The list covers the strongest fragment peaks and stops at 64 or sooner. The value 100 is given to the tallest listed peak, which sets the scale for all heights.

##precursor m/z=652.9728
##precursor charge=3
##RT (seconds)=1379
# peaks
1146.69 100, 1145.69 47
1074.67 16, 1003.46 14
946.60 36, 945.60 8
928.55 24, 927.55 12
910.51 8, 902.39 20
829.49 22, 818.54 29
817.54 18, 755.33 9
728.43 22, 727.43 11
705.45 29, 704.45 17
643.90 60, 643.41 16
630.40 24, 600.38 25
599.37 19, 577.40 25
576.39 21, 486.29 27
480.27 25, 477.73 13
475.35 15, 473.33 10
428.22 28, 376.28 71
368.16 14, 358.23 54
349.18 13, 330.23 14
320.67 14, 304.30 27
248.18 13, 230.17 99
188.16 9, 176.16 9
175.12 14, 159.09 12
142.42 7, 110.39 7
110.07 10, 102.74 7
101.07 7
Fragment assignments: y1 at 175.12 | y4 at 480.27 | y6 at 755.33 | y7 at 902.39 | y8 at 1003.46 | b4^2+ at 320.67 | b5^2+ at 349.18 | b7^2+ at 477.73 | imm H at 110.07 | imm W at 159.09 | whole tag at 230.17
Candidate peptides: {"[+229.1629]-ASHDGWATFC[+57.0215]DHPAR": 0.90}
Modified residues: a TMT 6/10/11-plex tag on the N-terminus and carbamidomethylation on C10
Molecular formula: C82[13C]4H122N25[15N]O25S
Error: +3.4 ppm
Backbone bonds with an ion: 7 of 14
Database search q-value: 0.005
From protein: Protein phosphatase 1, regulatory subunit 3F (Ppp1r3f, A0A8I6AHW4)
Position in protein: 182-196
Species: Rattus norvegicus
Observed mass: 1955.897 Da
Order not fixed by the main ion series: A1-D4, W6-A7, C10-D11, H12-A14
Further peaks fit a co-eluting peptide: [+229.1629]-QQLQTVK[+229.1629] (2+), giving y1 at 376.28 | y2 at 475.35 | b2 at 486.29 | y3 at 576.39 | b3 at 599.37 | y4 at 704.45 | b4 at 727.43 | y5 at 817.54 | b6 at 927.55 | y6 at 945.60

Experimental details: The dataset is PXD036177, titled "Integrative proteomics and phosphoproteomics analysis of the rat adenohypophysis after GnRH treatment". Species sampled: Rattus norvegicus. The peptides result from digestion with trypsin. Fragmentation was carried out by HCD, with Q Exactive HF as the instrument.